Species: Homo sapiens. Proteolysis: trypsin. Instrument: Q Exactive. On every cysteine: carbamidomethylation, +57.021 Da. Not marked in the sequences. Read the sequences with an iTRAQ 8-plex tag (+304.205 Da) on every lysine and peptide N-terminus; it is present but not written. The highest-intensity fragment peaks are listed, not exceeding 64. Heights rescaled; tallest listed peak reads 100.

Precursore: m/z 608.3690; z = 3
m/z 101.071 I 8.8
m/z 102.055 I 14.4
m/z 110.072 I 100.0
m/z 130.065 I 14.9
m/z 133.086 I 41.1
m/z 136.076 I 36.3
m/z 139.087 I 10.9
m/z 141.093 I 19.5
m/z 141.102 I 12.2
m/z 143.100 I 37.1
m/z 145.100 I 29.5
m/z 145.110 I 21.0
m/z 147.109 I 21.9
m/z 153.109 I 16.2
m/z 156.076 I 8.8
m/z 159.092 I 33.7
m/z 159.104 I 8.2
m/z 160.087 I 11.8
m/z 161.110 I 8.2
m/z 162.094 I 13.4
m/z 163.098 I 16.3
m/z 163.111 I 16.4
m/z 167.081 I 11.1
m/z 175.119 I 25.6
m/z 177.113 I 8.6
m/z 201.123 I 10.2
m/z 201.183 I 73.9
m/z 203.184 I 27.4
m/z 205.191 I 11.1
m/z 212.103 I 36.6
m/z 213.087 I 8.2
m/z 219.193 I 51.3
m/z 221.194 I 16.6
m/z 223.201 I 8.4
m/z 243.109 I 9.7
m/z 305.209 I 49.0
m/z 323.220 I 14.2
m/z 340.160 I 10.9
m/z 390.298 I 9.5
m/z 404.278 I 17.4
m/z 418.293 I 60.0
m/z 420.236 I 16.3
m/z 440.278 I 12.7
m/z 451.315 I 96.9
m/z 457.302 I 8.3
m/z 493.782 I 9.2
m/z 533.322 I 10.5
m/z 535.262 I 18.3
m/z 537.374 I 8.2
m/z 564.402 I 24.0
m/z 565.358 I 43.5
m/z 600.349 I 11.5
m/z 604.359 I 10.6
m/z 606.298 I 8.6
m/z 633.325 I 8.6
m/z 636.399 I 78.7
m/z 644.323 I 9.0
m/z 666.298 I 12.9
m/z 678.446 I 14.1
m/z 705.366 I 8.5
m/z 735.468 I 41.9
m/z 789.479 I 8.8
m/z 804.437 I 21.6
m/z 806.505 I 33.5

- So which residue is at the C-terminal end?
  Lysine (K)

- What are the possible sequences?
  LFAVAPNQNLK (secure)

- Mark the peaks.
  Imm-Q = 101.07; cleaved tag = 305.21; int(PNQ) = 340.16; a1 = 390.30; b1 = 418.29; y1 = 451.32; a2 = 537.37; y2 = 564.40; b2 = 565.36; b3 = 636.40; y3 = 678.45; b4 = 735.47; y4-NH3 = 789.48; b5 = 806.51

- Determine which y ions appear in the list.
  y1, y2 and y3.

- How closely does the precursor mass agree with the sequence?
  m/z calculated: 608.3715. Resulting error: -4.1 ppm.